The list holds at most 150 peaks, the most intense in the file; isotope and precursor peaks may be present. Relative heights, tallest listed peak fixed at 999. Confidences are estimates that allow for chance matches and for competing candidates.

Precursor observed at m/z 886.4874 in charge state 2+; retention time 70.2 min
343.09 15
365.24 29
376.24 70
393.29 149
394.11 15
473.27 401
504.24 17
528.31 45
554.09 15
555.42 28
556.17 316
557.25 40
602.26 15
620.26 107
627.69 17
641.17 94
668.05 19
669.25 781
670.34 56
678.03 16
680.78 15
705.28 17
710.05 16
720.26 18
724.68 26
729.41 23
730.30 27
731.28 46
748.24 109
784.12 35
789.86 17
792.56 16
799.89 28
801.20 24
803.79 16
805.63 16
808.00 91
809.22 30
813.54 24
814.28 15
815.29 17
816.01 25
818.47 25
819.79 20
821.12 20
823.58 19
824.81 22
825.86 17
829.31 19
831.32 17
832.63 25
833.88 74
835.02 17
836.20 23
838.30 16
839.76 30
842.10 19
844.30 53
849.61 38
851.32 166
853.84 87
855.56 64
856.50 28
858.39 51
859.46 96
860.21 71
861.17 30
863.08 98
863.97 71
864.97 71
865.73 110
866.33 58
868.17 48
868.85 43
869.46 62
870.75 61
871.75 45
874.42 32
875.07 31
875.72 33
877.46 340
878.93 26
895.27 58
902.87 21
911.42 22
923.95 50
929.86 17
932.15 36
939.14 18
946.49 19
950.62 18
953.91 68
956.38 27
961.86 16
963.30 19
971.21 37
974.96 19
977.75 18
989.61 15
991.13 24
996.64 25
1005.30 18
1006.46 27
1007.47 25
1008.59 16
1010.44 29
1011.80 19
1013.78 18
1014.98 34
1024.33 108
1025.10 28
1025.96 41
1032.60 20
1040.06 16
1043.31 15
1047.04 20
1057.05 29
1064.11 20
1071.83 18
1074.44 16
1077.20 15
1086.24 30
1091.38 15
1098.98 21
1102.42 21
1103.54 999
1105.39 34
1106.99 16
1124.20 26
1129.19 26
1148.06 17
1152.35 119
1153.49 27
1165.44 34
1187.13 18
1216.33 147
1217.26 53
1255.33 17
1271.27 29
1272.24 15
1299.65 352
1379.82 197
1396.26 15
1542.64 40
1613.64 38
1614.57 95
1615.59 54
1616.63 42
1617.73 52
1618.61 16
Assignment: [TMT6plex]-YYLPEEQFPK[TMT6plex] (confidence 0.99)
PTMs: a TMT 6/10/11-plex tag on the N-terminus and a TMT 6/10/11-plex tag on K10
Precursor error: +0.2 ppm
Intensity explained: 51%
Cleavages seen: 8 of 9
Protein match: Sodium/potassium-transporting ATPase subunit alpha-3 (Atp1a3, Q6PIC6)
Neutral mass: 1770.960 Da
Residues the ladder does not order: P4-E5
Explained peaks:
365.24  a(1)+
376.24  y(1)+
393.29  b(1)+
394.11  b(1)+ isotope
473.27  y(2)+
528.31  a(2)+
556.17  b(2)+
557.25  b(2)+ isotope
620.26  y(3)+
641.17  a(3)+
669.25  b(3)+
670.34  b(3)+ isotope
730.30  y(4)-H2O+
731.28  y(4)-NH3+
748.24  y(4)+ or b(4)-H2O+
859.46  y(5)-H2O+
895.27  b(5)+
1024.33  b(6)+
1103.54  y(7)+
1152.35  b(7)+
1153.49  b(7)+ isotope
1216.33  y(8)+
1217.26  y(8)+ isotope
1299.65  b(8)+
1379.82  y(9)+

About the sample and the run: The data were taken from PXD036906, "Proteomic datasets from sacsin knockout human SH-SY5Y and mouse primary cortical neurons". Taxonomy: Mus musculus. The protease used was trypsin. Fragmentation used: CID. MS2 resolution: low (0.5 m/z tolerance).